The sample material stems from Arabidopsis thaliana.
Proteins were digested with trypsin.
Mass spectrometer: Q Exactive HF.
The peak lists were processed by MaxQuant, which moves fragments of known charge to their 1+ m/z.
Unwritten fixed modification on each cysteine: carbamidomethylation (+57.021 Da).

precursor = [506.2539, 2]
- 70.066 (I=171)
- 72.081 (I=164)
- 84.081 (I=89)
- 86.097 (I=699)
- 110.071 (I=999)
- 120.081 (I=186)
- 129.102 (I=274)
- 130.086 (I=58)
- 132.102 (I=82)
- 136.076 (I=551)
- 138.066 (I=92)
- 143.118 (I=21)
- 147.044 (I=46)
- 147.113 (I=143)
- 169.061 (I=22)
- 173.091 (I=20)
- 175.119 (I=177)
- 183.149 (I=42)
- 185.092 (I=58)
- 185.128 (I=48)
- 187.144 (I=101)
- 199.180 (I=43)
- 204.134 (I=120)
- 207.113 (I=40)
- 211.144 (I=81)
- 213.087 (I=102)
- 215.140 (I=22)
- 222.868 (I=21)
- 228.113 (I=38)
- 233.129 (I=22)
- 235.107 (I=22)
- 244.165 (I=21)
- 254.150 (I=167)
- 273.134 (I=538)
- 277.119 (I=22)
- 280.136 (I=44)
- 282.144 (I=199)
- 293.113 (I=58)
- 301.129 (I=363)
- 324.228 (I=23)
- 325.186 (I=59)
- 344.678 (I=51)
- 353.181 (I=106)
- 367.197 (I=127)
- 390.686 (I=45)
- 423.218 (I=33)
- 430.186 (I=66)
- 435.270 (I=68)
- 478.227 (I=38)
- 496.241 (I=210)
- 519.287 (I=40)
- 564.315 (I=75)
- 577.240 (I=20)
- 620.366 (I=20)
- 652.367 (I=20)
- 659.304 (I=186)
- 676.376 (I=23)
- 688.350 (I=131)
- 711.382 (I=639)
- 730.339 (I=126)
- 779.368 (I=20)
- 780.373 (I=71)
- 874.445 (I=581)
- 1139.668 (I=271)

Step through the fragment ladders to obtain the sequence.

From precursor m/z 506.2539 and charge 2+, the neutral mass comes to 1010.493 Da.

y series, C-terminal end first, starting from the mass of water plus a proton (19.018):
y1 175.119: +156.101 = R
y3 435.270: +260.151 = a gap that could be F + L/I
y4 564.315: +129.045 = E
y5 711.382: +147.067 = F
y6 874.445: +163.063 = Y
From the last y ion up to MH+: 137.06 = H

b ladder from the N-terminus, baseline proton = 1.007:
b2 301.129: +300.122 = a gap that could be H + Y, or N + W
b4 577.240: +276.111 = a gap that could be E + F
From the end of the b ladder to the whole peptide (MH+, less water): 416.25 = an unread stretch

These singly charged ions give only part of the sequence: HYFE<gap 260.151>R.

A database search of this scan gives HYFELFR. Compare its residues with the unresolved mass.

260.151: LF, 260.152 by calculation
Peptide mass: 1010.497 Da (calculated).

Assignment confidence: 99%
Peak annotations: 86.097 immonium L/I | 110.071 immonium H | 120.081 immonium F | 136.076 immonium Y | 175.119 y1 | 273.134 a2 | 277.119 int. FE | 301.129 b2 | 430.186 b3-H2O | 435.270 y3 | 564.315 y4 | 577.240 b4 | 711.382 y5 | 874.445 y6